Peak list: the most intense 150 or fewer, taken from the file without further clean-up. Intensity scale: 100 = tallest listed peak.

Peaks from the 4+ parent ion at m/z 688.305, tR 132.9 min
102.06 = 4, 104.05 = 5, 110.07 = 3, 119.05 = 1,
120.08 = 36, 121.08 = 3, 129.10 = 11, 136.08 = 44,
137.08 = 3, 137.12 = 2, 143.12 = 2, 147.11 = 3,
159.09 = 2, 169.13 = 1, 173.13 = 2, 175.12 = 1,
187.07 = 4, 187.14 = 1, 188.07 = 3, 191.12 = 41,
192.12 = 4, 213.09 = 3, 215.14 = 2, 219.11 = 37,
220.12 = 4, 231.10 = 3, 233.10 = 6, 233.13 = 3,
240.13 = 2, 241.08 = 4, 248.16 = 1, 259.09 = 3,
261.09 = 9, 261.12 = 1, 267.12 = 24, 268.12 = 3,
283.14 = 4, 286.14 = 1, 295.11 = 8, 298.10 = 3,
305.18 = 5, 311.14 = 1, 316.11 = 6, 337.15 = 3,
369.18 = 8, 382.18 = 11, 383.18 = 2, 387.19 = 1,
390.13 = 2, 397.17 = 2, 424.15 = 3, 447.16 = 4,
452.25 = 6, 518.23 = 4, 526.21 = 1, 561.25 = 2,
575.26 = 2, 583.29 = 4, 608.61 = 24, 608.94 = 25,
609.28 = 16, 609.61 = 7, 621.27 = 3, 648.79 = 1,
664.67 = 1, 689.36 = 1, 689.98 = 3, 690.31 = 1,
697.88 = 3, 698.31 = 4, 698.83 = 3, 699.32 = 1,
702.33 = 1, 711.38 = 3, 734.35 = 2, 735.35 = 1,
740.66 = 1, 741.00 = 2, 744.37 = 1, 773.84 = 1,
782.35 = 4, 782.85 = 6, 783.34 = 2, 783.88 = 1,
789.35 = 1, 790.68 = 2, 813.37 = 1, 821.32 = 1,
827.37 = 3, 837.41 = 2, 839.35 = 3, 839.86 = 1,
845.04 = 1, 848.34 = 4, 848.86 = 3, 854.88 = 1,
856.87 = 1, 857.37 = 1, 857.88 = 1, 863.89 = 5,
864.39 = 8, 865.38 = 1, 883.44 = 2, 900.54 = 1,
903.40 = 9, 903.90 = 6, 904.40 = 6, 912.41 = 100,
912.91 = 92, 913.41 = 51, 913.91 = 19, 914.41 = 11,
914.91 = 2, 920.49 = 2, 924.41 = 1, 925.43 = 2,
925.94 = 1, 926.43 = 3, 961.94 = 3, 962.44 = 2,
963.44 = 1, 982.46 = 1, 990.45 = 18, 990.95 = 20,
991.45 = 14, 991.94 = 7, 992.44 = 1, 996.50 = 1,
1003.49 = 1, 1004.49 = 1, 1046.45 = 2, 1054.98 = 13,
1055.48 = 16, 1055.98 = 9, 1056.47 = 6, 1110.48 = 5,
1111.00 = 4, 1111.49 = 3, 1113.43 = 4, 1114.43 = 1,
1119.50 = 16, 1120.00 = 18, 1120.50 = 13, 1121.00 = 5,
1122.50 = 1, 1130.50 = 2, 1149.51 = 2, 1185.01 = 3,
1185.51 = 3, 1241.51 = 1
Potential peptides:
* AFYMEEGVPYC[Carbamidomethyl]ERDYEKMFGTK, 0.99
Elemental formula: C123H176N28O38S3
Matched intensity: 84%
Bond coverage: 17 of 21
Protein match: PDZ and LIM domain protein 7 (PDLIM7, Q9NR12)
Location: 378-399
Protein's organism: Homo sapiens
Measured neutral mass: 2749.191 Da
Peak assignments: 102.06 imm. E, 104.05 imm. M, 120.08 imm. F, 121.08 imm. F isotope, 129.10 y1-H2O, 136.08 imm. Y, 137.08 imm. Y isotope, 147.11 y1, 187.07 EG internal, 191.12 a2, 192.12 a2 isotope, 219.11 b2, 220.12 b2 isotope, 231.10 EE-CO internal, 233.10 ME-CO internal, 241.08 EE-H2O internal, 248.16 y2, 259.09 EE internal, 261.09 ME internal, 267.12 YM-CO internal, 268.12 YM-CO internal isotope, 283.14 y5-H2O^2+, 286.14 EGV internal, 295.11 YM internal, 298.10 EEG-H2O internal, 305.18 y3, 311.14 FY internal, 316.11 EEG internal, 382.18 b3, 383.18 b3 isotope, 390.13 MEE internal, 424.15 YME internal, 447.16 MEEG internal, 452.25 y4, 583.29 y5, 608.61 y14^3+, 608.94 y14^3+ isotope, 609.28 y14^3+ 2nd isotope, 609.61 y14^3+ 3rd isotope, 702.33 y11^2+, 711.38 y6, 773.84 y12-NH3^2+, 782.35 y12^2+, 782.85 y12^2+ isotope, 783.34 y12^2+ 2nd isotope, 821.32 PYC[Carbamidomethyl]ERD internal, 854.88 y13-H2O^2+, 863.89 y13^2+, 864.39 y13^2+ isotope, 903.40 y14-H2O^2+, 903.90 y14-H2O^2+ isotope, 912.41 y14^2+, 912.91 y14^2+ isotope, 913.41 y14^2+ 2nd isotope, 913.91 y14^2+ 3rd isotope, 961.94 y15^2+, 962.44 y15^2+ isotope, 990.45 y16^2+, 990.95 y16^2+ isotope, 991.45 y16^2+ 2nd isotope, 1003.49 y8, 1004.49 y8 isotope, 1046.45 y17-NH3^2+, 1054.98 y17^2+, 1055.48 y17^2+ isotope, 1055.98 y17^2+ 2nd isotope, 1056.47 y17^2+ 3rd isotope, 1110.48 y18-H2O^2+, 1111.00 y18-NH3^2+, 1119.50 y18^2+, 1120.00 y18^2+ isotope, 1120.50 y18^2+ 2nd isotope, 1121.00 y18^2+ 3rd isotope, 1185.01 y19^2+, 1185.51 y19^2+ isotope

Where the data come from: The analysed material came from Homo sapiens. Sample conditions: material: FFPE prostate tissue; extract: whole cell protein extract; method: super-SILAC spike-in, SAX fractionation, Q Exactive. The digest was prepared with trypsin. For these spectra the fragmentation method was HCD.